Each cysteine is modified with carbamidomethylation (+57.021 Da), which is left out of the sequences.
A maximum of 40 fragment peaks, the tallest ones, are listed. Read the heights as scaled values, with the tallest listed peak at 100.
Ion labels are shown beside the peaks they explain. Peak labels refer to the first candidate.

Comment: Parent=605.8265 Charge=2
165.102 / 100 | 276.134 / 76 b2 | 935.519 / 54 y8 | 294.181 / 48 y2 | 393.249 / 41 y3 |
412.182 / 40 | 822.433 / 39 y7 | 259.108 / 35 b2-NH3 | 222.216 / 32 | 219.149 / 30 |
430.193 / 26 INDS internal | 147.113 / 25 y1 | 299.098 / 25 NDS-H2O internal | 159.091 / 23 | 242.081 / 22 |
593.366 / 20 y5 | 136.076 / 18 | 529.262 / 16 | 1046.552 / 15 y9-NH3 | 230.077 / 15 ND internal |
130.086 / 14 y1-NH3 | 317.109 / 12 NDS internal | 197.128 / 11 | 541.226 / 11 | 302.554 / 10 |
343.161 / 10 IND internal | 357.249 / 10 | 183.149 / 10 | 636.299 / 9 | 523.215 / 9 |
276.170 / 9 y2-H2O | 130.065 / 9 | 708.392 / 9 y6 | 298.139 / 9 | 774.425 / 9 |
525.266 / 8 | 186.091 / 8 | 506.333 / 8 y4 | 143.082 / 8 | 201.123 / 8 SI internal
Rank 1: FQINDSIVFK (confidence 99%)
Modifications: none
Formula: C57H87N13O16
Theoretical neutral mass: 1209.6394 Da
Share of listed intensity explained: 55%
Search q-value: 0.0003
Source protein: Early nodulin-like protein 2 (KK1_028149, A0A151S5I7)
Position in protein: 49-58
Protein's organism: Cajanus cajan
Measured neutral mass: 1209.638 Da
Residues the ladder does not order: F1-Q2

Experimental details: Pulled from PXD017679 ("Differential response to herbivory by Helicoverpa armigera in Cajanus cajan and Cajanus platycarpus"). Source organism: Cajanus cajan. Experimental condition: material: leaf. The protease here was trypsin. The instrument used was Q Exactive HF.